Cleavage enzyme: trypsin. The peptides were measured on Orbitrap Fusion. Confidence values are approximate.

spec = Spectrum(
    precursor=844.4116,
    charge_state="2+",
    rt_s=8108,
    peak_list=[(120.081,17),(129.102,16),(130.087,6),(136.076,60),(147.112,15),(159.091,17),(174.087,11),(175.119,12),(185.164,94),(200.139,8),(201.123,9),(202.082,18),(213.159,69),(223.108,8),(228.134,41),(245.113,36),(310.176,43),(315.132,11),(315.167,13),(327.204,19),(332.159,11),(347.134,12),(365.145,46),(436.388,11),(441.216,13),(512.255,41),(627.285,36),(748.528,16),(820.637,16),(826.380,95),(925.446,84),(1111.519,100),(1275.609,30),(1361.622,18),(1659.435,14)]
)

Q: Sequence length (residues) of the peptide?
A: The peptide has 14 residues.

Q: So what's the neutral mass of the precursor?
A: 1686.809 Da, which is the difference m/z − 1.00728 multiplied by 2.

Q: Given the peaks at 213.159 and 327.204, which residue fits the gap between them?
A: The match is asparagine (N): gap 114.045, residue mass 114.043.

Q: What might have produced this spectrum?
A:
1) VLNSYWVAQDAMYK: 99%

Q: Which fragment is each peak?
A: 147.112 -> y1, 310.176 -> y2, 441.216 -> y3, 512.255 -> y4, 627.285 -> y5, 826.380 -> y7, 925.446 -> y8, 1111.519 -> y9, 1361.622 -> y11, 213.159 -> b2, 327.204 -> b3, 129.102 -> y1-H2O, 130.087 -> y1-NH3, 185.164 -> a2, 174.087 -> NS-CO internal, 200.139 -> LN-CO internal, 202.082 -> NS internal, 228.134 -> LN internal, 315.132 -> AQD internal, 315.167 -> LNS internal, 347.134 -> NSY-H2O internal, 365.145 -> NSY internal, 136.076 -> Imm-Y, 159.091 -> Imm-W